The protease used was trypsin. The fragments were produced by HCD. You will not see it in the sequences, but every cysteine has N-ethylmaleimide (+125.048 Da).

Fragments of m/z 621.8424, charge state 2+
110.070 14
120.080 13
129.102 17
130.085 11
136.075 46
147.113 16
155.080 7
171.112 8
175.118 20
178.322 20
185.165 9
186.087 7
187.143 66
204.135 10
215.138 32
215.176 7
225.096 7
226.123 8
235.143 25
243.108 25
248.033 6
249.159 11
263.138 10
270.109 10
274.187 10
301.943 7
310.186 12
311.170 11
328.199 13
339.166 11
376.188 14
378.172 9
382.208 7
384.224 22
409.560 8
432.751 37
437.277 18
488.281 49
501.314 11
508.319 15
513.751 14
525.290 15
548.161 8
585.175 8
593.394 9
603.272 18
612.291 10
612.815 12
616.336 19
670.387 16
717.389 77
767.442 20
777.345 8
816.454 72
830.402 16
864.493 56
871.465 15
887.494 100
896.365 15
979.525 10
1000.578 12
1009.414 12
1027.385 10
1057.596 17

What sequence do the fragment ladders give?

At charge 2+, a precursor m/z of 621.8424 gives a neutral mass of 1241.670 Da.

The y series goes from the C-terminus, and its starting value is water plus a proton (19.018):
y1 175.118: +156.100 = R
y2 274.187: +99.069 = V
y4 501.314: +227.127 = a mass that would fit A + R, or L/I + N, or Q + V
y5 616.336: +115.022 = D
y6 717.389: +101.053 = T
y7 816.454: +99.065 = V
y8 887.494: +71.040 = A
y9 1000.578: +113.084 = L/I
y10 1057.596: +57.018 = G
Delta (MH+ - last y): 185.08 = a mass that would fit A + N, or G + Q

For the b series, read from the N-terminus and start from a proton (1.007):
b2 186.087: +185.080 = a mass that would fit A + N, or G + Q
b3 243.108: +57.021 = G

From these steps alone: [185.080 Da]GLAVTD[227.127 Da]VR. L is written for L/I.

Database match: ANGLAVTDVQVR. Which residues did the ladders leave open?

185.080: AN, 185.080 by calculation
227.127: VQ, 227.127 by calculation
The peptide's calculated mass is 1241.673 Da.

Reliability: confident, 99%
Peak assignments:
mz,ion
175.118,y1
186.087,b2
225.096,b3-H2O
243.108,b3
274.187,y2
339.166,b4-NH3
501.314,y4
616.336,y5
717.389,y6
816.454,y7
887.494,y8
1000.578,y9
1057.596,y10